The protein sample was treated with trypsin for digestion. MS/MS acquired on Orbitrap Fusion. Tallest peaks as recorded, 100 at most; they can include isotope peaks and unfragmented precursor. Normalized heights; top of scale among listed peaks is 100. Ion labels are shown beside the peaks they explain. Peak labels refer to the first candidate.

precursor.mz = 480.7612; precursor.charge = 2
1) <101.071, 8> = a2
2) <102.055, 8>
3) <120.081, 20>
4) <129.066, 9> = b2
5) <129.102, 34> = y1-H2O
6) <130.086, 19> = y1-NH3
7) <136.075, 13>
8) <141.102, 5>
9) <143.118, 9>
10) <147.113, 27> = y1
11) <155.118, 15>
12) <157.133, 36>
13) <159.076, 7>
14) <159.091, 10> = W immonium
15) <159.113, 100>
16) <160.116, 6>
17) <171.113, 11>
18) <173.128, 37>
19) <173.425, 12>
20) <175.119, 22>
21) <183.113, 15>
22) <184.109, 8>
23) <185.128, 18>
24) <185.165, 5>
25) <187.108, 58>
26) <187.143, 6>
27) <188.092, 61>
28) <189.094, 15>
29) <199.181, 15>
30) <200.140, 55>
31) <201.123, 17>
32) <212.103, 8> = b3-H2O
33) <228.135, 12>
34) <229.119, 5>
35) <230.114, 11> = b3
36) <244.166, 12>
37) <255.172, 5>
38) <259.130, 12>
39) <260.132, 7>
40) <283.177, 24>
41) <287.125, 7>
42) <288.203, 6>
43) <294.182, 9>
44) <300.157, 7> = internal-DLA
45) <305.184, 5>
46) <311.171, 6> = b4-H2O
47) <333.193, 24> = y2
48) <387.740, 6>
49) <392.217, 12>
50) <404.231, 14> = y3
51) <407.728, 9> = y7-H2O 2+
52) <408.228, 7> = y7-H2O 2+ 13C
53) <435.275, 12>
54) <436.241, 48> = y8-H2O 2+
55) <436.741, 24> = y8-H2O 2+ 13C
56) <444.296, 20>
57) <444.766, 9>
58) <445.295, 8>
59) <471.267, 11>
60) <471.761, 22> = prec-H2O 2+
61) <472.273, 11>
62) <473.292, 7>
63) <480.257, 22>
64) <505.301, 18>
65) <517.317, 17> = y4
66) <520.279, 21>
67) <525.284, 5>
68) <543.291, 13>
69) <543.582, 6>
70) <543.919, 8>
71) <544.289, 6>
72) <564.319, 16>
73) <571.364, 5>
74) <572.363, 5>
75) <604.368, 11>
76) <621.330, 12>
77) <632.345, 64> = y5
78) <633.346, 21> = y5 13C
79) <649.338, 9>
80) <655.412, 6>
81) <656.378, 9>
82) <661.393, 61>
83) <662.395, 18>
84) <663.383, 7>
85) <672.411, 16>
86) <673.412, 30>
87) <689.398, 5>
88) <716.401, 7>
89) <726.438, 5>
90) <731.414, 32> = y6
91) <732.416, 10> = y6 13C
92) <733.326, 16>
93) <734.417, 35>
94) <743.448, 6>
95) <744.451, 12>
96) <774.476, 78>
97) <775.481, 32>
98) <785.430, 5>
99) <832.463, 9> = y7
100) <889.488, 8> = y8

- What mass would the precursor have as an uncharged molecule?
  Neutral mass: 959.508 Da; formula: (m/z − 1.00728) × 2.

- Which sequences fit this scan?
  1. AGTVDLAWK	very strong